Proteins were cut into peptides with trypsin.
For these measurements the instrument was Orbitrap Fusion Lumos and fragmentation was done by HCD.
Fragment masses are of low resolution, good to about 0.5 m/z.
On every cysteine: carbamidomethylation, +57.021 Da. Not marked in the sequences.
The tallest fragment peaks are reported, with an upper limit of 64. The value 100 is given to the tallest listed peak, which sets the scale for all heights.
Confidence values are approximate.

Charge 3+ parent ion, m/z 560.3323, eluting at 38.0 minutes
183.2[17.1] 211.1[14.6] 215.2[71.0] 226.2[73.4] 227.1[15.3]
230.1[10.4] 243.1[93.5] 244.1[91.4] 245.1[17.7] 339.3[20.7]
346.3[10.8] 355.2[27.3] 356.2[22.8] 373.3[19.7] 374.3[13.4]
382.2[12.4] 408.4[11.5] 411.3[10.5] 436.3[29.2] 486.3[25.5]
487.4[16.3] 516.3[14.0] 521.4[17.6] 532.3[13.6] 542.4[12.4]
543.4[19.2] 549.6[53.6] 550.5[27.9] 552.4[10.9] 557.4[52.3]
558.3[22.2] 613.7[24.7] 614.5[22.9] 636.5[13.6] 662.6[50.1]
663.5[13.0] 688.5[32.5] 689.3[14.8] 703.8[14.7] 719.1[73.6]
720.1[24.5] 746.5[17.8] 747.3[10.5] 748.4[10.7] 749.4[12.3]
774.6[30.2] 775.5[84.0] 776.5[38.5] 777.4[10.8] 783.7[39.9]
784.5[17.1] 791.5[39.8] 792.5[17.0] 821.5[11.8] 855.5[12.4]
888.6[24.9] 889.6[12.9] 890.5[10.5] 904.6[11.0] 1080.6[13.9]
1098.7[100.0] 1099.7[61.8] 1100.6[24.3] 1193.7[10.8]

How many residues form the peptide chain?
A total of 15 residues.

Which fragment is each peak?
y10	1098.7
b2	243.1
y7	775.5
y13++	719.1
y2-H2O	226.2
a2	215.2
y10 iso1	1099.7
y10++	549.6
y5	557.4
y12++	662.6
y14++	783.7
b7	791.5
y7 iso1	776.5
y6	688.5
y3-H2O	355.2
y4	486.3
y8	888.6
y5 iso1	558.3
y3	373.3
b7 iso1	792.5
y6 iso1	689.3
y10-H2O	1080.6
y8 iso1	889.6
b8	904.6
b11	1193.7

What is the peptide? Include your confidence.
IELPKPIISMAIEPK, almost certain, 99%

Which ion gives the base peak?
The peak at m/z 1098.7 is y10: the last 10 residues (PIISMAIEPK), charge 1+.

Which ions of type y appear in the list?
y3, y4, y5, y6, y7, y8, y10, y12, y13 and y14.

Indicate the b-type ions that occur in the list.
b2, b7, b8 and b11.